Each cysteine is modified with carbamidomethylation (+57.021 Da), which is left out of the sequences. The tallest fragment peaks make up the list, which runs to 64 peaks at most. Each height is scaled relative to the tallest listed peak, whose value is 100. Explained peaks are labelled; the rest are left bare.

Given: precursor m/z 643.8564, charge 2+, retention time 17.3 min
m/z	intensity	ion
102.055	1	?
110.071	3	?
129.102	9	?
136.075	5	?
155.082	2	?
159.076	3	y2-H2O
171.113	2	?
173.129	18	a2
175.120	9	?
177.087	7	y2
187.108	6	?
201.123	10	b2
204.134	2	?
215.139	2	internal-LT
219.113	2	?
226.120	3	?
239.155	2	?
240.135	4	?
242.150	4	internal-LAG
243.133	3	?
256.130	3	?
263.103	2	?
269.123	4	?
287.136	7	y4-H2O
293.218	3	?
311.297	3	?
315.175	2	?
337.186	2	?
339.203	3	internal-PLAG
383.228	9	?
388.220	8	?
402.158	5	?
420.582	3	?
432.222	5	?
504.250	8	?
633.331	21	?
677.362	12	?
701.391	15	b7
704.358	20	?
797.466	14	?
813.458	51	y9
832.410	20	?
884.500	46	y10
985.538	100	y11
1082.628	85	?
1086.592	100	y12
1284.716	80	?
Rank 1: SLTTAARPLAGASA - strong
PTMs: none | Theoretical neutral mass: 1285.6990 Da | Precursor error: -0.6 ppm | Intensity explained: 50% | Backbone bonds with an ion: 6 of 13 | From protein: Zeta-carotene desaturase (CHLRE_07g314150v5, A8I647) | Location: 569-582 | Species: Chlamydomonas reinhardtii | Neutral mass: 1285.698 Da | Residues whose order the peaks leave open: S1-L2, A6-R7, P8-A12, S13-A14

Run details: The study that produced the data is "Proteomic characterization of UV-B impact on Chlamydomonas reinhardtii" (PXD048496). The sample was prepared from Chlamydomonas reinhardtii. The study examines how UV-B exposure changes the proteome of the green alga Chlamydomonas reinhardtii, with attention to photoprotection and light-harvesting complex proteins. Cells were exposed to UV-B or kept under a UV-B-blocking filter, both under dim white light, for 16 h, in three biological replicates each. The sample: material: cells, membrane-enriched pellet; treatment: control (UV-B blocked); time: 16 h; medium: High Salt Medium. The digest was prepared with trypsin. The experiment used Q Exactive HF as its mass spectrometer.